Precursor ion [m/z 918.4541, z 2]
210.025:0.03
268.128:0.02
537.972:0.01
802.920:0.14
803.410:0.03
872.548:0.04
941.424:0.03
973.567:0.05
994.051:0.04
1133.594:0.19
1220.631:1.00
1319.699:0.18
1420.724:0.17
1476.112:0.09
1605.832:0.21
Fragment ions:
973.57  y9+
1133.59  y10+
1220.63  y11+
1319.70  y12+
802.92  y15++
Putative peptide: AC(cam)PSTVSC(cam)TDILTLAAR
ID confidence: highly likely
Other candidates: -
Mods: carbamidomethylation on C2 and carbamidomethylation on C8 | Molecular formula: C75H130N22O27S2 | Theoretical neutral mass: 1834.8917 Da | Precursor mass error: +1.0 ppm | Bonds covered: 5 of 16 | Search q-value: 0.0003

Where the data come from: The digesting enzyme was trypsin. Mass spectrometer: Q Exactive.